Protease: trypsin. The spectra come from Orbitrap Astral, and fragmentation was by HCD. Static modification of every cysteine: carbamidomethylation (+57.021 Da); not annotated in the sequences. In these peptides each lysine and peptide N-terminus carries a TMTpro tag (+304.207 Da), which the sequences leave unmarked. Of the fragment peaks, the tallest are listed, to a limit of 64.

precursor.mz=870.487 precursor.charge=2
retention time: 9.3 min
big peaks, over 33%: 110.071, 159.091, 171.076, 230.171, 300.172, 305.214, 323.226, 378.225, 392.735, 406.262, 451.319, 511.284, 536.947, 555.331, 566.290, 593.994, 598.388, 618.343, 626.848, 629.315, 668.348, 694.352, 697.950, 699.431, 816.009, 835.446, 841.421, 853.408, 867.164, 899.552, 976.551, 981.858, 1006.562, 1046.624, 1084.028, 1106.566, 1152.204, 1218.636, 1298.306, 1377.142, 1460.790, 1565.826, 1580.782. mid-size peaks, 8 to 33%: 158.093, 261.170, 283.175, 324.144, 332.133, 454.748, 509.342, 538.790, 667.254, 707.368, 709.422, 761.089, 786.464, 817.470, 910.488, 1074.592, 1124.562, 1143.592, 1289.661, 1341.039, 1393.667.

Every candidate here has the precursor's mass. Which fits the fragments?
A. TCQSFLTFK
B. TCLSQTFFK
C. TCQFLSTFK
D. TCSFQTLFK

Option C. Count of matched b and y ions: 8 for A, 5 for B, 11 for C and 5 for D.

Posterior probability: 99%
What each peak is: 451.319 y1; 598.388 y2; 699.431 y3; 786.464 y4; 899.552 y5; 1046.624 y6; 406.262 b1; 566.290 b2; 694.352 b3; 841.421 b4; 1289.661 b8; 1124.562 b7-H2O; 305.214 cleaved tag